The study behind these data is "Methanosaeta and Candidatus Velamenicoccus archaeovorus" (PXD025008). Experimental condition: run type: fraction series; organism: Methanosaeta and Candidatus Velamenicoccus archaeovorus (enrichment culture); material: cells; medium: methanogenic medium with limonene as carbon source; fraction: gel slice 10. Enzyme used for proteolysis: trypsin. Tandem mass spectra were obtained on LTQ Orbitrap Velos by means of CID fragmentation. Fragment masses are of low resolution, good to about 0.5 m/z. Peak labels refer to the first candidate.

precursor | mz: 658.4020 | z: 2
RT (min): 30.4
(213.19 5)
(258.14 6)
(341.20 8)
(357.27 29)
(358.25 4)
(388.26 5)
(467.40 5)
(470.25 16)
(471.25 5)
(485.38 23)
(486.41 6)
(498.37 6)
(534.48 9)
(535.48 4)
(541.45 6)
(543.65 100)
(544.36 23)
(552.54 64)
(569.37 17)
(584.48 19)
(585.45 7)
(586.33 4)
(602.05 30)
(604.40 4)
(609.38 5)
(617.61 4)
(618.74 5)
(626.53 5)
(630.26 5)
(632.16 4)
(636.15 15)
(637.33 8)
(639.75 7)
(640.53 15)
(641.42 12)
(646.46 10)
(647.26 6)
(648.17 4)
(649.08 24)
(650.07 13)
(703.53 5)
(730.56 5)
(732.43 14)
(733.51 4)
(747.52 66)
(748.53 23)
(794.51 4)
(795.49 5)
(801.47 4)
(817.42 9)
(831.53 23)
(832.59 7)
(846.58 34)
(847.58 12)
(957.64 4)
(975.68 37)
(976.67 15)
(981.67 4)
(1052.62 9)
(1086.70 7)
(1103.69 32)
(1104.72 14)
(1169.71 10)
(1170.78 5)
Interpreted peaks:
y3	357.27
y4	485.38
y5	584.48
y6	747.52
y7	846.58
y8	975.68
y9	1103.69
y9++	552.54
y10++	602.05
b2	213.19
b3	341.20
b4	470.25
b5	569.37
b6	732.43
b7	831.53
b10	1169.71
y4-H2O	467.40
y6-NH3	730.56
y8-H2O	957.64
y9-NH3	1086.70
y9-H2O++	543.65
a5	541.45
y3 isotope	358.25
b4 isotope	471.25
y4 isotope	486.41
y5 isotope	585.45
b6 isotope	733.51
y6 isotope	748.53
b7 isotope	832.59
y7 isotope	847.58
y8 isotope	976.67
y9 isotope	1104.72
b10 isotope	1170.78
Sequence: LVQEVYVKPIK
Probability: 0.99
Molecular formula: C63H106N14O16
Observed mass: 1314.789 Da